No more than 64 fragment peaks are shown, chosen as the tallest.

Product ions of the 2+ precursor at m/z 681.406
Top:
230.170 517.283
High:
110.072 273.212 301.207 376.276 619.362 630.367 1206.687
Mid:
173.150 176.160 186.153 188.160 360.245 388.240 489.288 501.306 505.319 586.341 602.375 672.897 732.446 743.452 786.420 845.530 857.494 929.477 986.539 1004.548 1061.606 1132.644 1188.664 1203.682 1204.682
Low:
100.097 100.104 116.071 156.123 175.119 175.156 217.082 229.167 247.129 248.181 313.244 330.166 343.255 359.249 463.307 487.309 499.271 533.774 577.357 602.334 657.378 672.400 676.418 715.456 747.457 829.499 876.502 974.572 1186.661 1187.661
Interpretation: (+229.16)-ASEILNEK(+229.16)
ID confidence: 0.99
Alternatives: none in contention
Formula: C54[13C]8H106N12[15N]2O19
Monoisotopic mass: 1360.7968 Da
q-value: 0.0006
From protein: Nebulin (Neb, A0A571BF58)
Location: 970-977
Neutral mass: 1360.797 Da
Stretches of unproven order: none
What each peak is: [(217.082, "int(SE)"), (230.170, "whole tag"), (273.212, "a1"), (301.207, "b1"), (330.166, "int(SEI)"), (359.249, "y1-17"), (360.245, "a2"), (376.276, "y1"), (388.240, "b2"), (487.309, "y2-18"), (489.288, "a3"), (499.271, "b3-18"), (505.319, "y2"), (517.283, "b3"), (602.334, "y3-17"), (602.375, "a4"), (619.362, "y3"), (630.367, "b4"), (672.400, "prec-18^2"), (672.897, "prec-17^2"), (715.456, "a5"), (732.446, "y4"), (743.452, "b5"), (829.499, "a6"), (845.530, "y5"), (857.494, "b6"), (974.572, "y6"), (986.539, "b7"), (1061.606, "y7")]

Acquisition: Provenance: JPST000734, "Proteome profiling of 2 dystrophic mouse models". The sample derives from Mus musculus. The sample: strain: C57BL/6 background; material: tibialis anterior muscle; health: mixed: healthy and Duchenne muscular dystrophy models; time: 16 weeks of age; multiplexed genotypes: wild type, mdx, mdx52 (3 mice each); fraction: IEF fraction 60. The digest was prepared with trypsin. Tandem mass spectra were obtained on Q Exactive by means of HCD fragmentation.